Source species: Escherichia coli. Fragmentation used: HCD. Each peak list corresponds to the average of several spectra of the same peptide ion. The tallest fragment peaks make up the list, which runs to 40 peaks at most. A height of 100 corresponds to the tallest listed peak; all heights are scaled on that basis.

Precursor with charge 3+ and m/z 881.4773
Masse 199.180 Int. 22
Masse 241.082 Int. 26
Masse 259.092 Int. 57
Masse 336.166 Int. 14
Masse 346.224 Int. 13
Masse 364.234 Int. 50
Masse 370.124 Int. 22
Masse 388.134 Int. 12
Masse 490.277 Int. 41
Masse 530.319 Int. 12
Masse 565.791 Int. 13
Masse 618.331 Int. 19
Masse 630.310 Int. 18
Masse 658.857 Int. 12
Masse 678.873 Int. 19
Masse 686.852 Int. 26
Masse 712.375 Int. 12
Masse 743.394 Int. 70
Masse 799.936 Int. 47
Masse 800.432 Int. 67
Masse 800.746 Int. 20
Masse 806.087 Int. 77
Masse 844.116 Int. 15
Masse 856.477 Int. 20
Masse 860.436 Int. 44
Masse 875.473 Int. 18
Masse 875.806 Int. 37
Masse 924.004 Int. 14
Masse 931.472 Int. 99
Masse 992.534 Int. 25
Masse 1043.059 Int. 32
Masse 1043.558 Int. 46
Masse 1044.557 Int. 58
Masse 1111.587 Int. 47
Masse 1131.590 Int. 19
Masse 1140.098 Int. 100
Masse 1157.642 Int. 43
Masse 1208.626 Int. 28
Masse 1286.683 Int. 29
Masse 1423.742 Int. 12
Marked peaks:
490.277,y4
618.331,y5
860.436,y7
931.472,y8
1044.557,y9
1157.642,y10
1286.683,y11
1423.742,y12
712.375,y12^2+
924.004,y16^2+
992.534,y17^2+
1043.059,y18^2+
1111.587,y19^2+
1140.098,y20^2+
1208.626,y21^2+
806.087,y21^3+
364.234,b3
678.873,b12^2+
743.394,b13^2+
799.936,b14^2+
856.477,b15^2+
1131.590,y20-NH3^2+
346.224,b3-H2O
199.180,a2
875.473,precursor-H2O^3+
875.806,precursor-NH3^3+
800.432,b14^2+ M+1
1043.558,y18^2+ M+1
Best hit: LIHGHTHRPAVHELIANQQPAFR
Match probability: 99%
Competing matches: nothing close
Elemental formula: C118H184N40O30 | Source protein: UDP-2,3-diacylglucosamine hydrolase (lpxH, P43341) | Location: 191-213